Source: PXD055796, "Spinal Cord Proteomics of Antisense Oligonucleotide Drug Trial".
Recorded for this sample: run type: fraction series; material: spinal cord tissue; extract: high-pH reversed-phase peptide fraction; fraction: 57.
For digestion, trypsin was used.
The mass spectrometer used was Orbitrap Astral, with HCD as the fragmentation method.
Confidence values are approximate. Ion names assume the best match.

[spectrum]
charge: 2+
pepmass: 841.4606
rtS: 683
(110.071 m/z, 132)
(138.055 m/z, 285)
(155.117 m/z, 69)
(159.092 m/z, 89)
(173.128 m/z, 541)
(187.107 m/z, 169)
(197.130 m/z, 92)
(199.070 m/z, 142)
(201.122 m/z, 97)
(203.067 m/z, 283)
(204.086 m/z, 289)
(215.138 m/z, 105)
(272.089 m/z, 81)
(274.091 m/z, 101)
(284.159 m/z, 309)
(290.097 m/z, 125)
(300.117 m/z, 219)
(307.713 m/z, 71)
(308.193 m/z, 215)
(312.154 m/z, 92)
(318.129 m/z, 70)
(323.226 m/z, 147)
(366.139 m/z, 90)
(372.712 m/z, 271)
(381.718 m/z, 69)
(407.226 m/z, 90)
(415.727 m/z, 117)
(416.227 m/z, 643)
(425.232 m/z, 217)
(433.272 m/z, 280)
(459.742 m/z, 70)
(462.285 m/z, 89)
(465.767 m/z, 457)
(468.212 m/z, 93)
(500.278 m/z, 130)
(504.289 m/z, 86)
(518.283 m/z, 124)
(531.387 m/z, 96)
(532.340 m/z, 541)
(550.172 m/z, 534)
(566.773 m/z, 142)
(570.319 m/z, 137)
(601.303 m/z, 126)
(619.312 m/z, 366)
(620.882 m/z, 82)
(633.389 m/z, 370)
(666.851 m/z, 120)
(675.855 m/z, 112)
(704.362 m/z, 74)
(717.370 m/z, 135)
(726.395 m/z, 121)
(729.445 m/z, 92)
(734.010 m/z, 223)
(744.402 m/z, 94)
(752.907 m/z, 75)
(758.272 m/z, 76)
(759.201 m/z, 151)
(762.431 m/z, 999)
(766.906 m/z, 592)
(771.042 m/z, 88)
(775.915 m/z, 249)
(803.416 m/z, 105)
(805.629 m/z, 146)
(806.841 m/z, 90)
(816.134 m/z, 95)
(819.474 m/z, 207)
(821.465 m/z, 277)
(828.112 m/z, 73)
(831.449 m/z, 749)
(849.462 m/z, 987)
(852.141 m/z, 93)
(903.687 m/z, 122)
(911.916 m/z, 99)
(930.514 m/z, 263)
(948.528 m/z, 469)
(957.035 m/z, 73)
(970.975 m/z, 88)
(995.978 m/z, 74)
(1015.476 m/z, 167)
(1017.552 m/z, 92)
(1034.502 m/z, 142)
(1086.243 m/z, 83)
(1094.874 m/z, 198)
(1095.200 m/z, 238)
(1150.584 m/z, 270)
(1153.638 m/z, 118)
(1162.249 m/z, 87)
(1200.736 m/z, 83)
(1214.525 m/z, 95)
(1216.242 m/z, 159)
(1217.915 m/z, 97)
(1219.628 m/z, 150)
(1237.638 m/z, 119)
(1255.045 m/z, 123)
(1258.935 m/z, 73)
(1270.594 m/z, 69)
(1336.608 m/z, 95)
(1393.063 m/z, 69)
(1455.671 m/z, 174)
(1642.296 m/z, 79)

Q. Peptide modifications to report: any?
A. Modified: yes (a TMTpro tag on the N-terminus).

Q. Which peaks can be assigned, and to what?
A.
mz,ion
433.27,b1+
532.34,b2+
633.39,b3+
762.43,b4+
849.46,b5+
948.53,b6+
1150.58,b8+
831.45,b5-H2O+
930.51,b6-H2O+
1017.55,b7-H2O+
821.47,a5+
272.09,int SDS-H2O
290.10,int SDS
300.12,int TES-H2O
318.13,int TES

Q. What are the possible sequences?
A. (tmtpro)-QVTESVSDSITVL (secure, 99%)